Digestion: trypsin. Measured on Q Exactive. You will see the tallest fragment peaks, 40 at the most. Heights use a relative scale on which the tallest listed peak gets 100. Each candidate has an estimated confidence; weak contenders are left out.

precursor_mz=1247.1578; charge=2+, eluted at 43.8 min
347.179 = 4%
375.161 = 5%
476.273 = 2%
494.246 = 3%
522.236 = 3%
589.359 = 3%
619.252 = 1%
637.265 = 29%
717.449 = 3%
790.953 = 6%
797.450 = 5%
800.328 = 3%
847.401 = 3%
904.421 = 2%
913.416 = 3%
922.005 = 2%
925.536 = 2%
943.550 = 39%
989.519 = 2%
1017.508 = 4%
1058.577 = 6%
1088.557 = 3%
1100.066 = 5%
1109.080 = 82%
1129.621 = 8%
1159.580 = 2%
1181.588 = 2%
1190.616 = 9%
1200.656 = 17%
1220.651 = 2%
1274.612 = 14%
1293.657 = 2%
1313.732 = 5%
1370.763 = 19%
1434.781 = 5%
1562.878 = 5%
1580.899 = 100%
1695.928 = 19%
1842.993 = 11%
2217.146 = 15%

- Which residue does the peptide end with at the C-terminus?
  Lysine [K].

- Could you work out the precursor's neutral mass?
  2492.301 Da, calculated as (m/z − 1.00728) × 2.

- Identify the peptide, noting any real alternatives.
  IYPGGYFDPLGLAADPEKLDTLK [0.99]

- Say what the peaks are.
  y4+ = 476.273 | internal PGGYF = 522.236 | y5+ = 589.359 | internal PGGYFD = 637.265 | y6+ = 717.449 | y15++ = 790.953 | b8+ = 913.416 | y17++ = 922.005 | y8-H2O+ = 925.536 | y8+ = 943.550 | y9+ = 1058.577 | y21-H2O++ = 1100.066 | y21++ = 1109.080 | y10+ = 1129.621 | y22++ = 1190.616 | y11+ = 1200.656 | b12+ = 1293.657 | y12+ = 1313.732 | y13+ = 1370.763 | y15-H2O+ = 1562.878 | y15+ = 1580.899 | y16+ = 1695.928 | y17+ = 1842.993 | y21+ = 2217.146

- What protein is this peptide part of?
  Chlorophyll a-b binding protein CP29.3, chloroplastic (LHCB4.3, Q9S7W1), residues 217 to 239; the same sequence is also encoded elsewhere (other genes: 1).